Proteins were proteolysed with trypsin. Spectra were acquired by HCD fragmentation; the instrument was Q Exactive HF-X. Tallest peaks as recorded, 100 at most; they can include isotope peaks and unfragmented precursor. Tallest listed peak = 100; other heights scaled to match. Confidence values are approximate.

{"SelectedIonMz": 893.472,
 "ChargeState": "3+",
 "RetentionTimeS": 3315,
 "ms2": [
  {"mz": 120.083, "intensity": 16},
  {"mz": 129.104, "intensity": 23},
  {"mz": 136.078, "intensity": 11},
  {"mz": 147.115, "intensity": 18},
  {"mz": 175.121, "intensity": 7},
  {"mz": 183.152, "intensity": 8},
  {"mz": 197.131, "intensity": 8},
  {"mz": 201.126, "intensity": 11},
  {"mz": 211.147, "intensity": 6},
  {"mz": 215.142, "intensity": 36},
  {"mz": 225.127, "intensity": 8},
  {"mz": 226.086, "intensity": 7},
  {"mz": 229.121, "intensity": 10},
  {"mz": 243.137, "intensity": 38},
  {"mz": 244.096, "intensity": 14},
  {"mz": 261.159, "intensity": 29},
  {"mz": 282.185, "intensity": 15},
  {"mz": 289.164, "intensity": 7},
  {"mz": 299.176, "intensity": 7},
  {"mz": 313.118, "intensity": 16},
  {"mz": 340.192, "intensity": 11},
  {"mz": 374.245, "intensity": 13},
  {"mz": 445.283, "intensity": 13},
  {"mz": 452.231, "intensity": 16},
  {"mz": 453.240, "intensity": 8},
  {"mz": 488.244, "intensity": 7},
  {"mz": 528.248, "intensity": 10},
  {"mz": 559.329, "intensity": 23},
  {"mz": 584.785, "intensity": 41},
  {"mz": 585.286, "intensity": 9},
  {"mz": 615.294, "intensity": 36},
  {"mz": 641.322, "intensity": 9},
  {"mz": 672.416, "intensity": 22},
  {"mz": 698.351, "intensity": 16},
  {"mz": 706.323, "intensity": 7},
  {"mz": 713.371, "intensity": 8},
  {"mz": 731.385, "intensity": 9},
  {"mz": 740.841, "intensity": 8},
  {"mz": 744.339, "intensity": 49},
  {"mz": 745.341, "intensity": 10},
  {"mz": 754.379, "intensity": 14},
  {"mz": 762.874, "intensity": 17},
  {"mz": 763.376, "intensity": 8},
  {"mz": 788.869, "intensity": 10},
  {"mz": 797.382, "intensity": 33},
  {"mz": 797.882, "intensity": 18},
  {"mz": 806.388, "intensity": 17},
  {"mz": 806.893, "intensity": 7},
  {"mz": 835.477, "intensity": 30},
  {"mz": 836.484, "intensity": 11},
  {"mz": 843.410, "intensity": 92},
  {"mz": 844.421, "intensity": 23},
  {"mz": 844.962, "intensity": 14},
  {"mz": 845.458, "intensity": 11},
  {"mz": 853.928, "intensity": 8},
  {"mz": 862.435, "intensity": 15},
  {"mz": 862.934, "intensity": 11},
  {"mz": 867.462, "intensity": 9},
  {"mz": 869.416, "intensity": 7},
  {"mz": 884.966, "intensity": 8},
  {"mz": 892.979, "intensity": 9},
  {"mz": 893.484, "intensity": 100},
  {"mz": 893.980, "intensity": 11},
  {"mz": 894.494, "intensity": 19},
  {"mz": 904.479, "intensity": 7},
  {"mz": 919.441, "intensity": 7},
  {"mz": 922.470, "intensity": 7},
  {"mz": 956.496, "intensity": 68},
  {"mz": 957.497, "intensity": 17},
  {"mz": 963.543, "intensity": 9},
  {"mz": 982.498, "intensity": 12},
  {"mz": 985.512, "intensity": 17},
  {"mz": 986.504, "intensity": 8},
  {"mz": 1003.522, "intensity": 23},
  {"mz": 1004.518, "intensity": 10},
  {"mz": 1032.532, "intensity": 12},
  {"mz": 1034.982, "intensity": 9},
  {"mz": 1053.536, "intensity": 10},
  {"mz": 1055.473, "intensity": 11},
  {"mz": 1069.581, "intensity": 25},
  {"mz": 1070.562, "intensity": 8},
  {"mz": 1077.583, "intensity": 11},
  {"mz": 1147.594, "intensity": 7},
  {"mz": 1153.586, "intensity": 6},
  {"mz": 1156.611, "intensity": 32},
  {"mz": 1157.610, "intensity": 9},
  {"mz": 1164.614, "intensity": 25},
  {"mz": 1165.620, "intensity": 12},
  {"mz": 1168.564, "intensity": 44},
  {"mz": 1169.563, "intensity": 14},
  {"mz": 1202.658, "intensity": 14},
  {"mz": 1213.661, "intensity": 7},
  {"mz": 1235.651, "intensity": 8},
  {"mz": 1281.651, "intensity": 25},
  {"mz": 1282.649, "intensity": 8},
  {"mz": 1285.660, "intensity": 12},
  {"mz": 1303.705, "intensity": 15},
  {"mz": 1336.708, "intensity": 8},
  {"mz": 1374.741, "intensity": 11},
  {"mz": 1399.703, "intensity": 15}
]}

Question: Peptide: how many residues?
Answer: Number of residues: 23.

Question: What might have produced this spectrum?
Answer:
- ELIDEQKFPIETASNQYLNALNK (confident)

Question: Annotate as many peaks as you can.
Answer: y1 at 147.115, y2 at 261.159, y3 at 374.245, y4 at 445.283, y5 at 559.329, y6 at 672.416, y7 at 835.477, y8 at 963.543, y9 at 1077.583, y10 at 1164.614, y11 at 1235.651, y12 at 1336.708, b2 at 243.137, b8 at 1003.522, b10 at 1213.661, b16(2+) at 922.470, y1-H2O at 129.104, y10-NH3 at 1147.594, y20-NH3(2+) at 1153.586, b2-H2O at 225.127, b4-H2O at 453.240, b8-H2O at 985.512, b12-H2O(2+) at 713.371, a2 at 215.142, int(LNA) at 299.176, imm(F) at 120.083, imm(Y) at 136.078, y7 13C at 836.484, b8 13C at 1004.518, y10 13C at 1165.620
Likely co-fragmented peptide: LPEREELDADINESLIVEYYNR, 3+, precursor 894.12. Ions: y1 at 175.121, b2 at 211.147, y2 at 289.164, b3 at 340.192, y3 at 452.231, y4 at 615.294, y5 at 744.339, b6 at 754.379, y6 at 843.410, y7 at 956.496, b8 at 982.498, b9 at 1053.536, y8 at 1069.581, y9 at 1156.611, b10 at 1168.564, b11 at 1281.651, y10 at 1285.660, y11 at 1399.703